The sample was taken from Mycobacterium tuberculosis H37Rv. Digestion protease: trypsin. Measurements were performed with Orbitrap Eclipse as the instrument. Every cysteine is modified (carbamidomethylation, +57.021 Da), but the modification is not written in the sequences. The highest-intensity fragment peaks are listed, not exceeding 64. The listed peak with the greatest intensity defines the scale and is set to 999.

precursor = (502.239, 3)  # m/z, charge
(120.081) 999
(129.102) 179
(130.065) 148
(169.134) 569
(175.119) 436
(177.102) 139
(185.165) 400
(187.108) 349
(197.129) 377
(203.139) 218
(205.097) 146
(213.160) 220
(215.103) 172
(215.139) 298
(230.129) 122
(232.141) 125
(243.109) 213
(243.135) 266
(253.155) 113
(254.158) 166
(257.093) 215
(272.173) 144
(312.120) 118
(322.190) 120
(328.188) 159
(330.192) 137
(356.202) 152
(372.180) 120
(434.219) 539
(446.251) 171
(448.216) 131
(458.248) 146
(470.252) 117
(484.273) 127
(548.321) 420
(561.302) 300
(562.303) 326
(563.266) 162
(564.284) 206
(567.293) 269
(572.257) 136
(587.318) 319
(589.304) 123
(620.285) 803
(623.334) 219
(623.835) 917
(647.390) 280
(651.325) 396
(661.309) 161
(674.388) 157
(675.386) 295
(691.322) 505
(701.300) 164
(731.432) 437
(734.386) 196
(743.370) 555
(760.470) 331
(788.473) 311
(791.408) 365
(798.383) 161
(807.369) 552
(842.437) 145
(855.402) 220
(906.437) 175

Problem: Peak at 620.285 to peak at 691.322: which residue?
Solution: The difference is 71.037, which corresponds to alanine (A), residue mass 71.037.

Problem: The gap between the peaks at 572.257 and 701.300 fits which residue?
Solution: Measured gap 129.043 versus residue mass 129.043: a match to glutamate (E).

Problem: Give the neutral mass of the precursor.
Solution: 1503.695 Da. Working: subtract the proton mass 1.00728 from the m/z, then multiply by 3.

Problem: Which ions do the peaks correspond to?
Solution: 175.12 y1 | 312.12 b3-H2O | 434.22 y4 | 563.27 y5 | 572.26 b5 | 620.29 y6 | 691.32 y7 | 701.30 b6

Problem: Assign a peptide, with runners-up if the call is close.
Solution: EAELEEIAGEGAMR (0.99)
Likely also present: DVLLLTDGR, 2+, precursor 501.29. Ions: 215.10 b2 | 232.14 y2 | 328.19 b3 | 448.22 y4 | 561.30 y5 | 674.39 y6